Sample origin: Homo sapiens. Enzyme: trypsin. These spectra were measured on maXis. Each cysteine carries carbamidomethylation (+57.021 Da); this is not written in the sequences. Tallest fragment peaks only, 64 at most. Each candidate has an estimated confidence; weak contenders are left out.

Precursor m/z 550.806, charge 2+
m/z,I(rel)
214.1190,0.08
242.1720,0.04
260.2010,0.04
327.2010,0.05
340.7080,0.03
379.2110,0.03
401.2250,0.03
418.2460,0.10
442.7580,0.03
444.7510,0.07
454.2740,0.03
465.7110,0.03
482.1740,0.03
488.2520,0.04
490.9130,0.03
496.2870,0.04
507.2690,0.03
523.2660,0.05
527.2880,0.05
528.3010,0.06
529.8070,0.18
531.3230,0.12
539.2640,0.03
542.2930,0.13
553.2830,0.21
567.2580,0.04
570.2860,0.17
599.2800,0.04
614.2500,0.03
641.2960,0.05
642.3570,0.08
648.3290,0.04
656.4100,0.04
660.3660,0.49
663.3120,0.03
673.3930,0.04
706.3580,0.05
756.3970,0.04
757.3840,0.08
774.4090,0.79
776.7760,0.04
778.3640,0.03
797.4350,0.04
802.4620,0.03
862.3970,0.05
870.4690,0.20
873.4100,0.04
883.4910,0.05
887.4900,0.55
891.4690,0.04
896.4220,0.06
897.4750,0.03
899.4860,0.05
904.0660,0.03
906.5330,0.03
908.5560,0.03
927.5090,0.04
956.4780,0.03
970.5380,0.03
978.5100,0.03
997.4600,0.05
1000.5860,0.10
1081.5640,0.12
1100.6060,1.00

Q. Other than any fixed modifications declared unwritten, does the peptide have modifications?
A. Yes. What should be reported: carbamylation on the N-terminus.

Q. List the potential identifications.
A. [Carbamyl]-GILNEIKDR (85%)

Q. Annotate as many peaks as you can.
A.
214.1190  b2
327.2010  b3
418.2460  y3
531.3230  y4
542.2930  p-17^2
570.2860  b5
642.3570  y5-18
660.3660  y5
756.3970  y6-18
757.3840  y6-17
774.4090  y6
870.4690  y7-17
887.4900  y7
1000.5860  y8
1100.6060  p

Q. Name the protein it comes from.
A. Complement component C8 beta chain (C8B, P07358), residues 405 to 413.

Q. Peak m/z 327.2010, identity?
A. Peak at m/z 327.2010, assigned b3: the first 3 residues (GIL), charge 1+.

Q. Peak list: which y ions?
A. y3, y4, y5, y6, y7 and y8.

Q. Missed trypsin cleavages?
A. Missed sites: 1, after K7.